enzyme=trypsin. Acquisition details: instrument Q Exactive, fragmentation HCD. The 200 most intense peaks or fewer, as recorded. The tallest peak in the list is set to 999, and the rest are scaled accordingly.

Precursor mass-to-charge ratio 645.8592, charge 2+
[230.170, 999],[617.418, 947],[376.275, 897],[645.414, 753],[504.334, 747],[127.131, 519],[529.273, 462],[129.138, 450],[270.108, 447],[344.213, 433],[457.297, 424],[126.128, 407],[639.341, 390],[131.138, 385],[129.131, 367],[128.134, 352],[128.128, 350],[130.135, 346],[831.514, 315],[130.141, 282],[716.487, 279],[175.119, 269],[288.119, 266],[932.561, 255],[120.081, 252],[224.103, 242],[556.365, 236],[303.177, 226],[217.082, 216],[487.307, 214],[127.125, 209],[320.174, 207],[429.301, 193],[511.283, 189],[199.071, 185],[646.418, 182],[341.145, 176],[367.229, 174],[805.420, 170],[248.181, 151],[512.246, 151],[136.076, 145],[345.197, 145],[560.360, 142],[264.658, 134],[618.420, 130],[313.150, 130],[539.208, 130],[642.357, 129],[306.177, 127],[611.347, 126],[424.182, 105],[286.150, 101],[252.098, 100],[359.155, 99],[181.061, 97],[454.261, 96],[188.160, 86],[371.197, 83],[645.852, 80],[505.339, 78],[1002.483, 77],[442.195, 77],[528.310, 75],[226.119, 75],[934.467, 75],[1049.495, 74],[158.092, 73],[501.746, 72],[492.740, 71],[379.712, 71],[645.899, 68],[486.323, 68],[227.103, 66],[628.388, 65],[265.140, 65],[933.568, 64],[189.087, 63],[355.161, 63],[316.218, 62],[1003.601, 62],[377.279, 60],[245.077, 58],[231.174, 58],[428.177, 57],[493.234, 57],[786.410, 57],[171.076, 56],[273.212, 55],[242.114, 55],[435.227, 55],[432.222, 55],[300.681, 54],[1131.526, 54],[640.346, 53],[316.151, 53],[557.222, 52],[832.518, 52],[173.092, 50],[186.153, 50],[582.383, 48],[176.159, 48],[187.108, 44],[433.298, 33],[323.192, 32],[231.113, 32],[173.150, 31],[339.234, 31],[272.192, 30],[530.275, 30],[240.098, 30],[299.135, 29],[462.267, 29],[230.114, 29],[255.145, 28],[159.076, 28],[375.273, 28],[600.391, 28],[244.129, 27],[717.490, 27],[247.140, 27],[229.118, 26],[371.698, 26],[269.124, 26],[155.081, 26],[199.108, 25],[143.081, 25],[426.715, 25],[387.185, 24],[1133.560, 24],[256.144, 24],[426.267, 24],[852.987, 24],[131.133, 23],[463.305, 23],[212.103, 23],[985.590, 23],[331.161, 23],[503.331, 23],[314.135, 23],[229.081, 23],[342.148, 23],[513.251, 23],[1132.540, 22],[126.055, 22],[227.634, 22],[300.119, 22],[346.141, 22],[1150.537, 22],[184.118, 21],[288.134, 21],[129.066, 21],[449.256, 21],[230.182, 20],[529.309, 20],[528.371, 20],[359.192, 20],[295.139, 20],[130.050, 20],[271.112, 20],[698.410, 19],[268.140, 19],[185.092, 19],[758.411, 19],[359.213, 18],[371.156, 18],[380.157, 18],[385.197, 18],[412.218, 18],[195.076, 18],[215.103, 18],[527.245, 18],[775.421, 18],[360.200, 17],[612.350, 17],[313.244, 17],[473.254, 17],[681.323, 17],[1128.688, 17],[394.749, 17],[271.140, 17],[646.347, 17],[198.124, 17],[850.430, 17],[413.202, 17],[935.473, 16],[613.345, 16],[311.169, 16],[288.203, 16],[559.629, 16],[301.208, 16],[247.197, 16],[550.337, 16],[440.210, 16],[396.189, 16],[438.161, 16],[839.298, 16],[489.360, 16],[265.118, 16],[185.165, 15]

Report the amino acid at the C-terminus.
K, lysine.

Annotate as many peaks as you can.
126.128: reporter; 127.125: reporter; 127.131: reporter; 128.128: reporter; 128.134: reporter; 129.131: reporter; 129.138: reporter; 130.135: reporter; 130.141: reporter; 131.133: reporter; 131.138: reporter; 189.087: a2; 199.071: b2-H2O; 212.103: internal SAA-H2O; 217.082: b2; 226.119: internal AAT-H2O; 230.114: internal SAA; 230.170: whole tag; 231.174: whole tag M+1; 244.129: internal AAT; 270.108: b3-H2O; 271.112: b3-H2O M+1; 288.119: b3; 316.151: internal TDV; 331.161: a4; 341.145: b4-H2O; 342.148: b4-H2O M+1; 359.155: b4; 376.275: y1; 377.279: y1 M+1; 387.185: internal ATDV; 442.195: b5-H2O; 486.323: y2-H2O; 487.307: y2-NH3; 504.334: y2; 505.339: y2 M+1; 557.222: b6-H2O; 600.391: y3-NH3; 617.418: y3; 618.420: y3 M+1; 716.487: y4; 717.490: y4 M+1; 831.514: y5; 832.518: y5 M+1; 932.561: y6; 933.568: y6 M+1; 985.590: y7-H2O; 1003.601: y7

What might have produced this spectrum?
ESAATDVLQK(tmt)
Confidence: 99%

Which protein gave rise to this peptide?
DnaJ homolog subfamily C member 11 (DNAJC11, Q9NVH1), residues 425 to 434.

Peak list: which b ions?
b2, b3 and b4.

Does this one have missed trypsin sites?
It has none.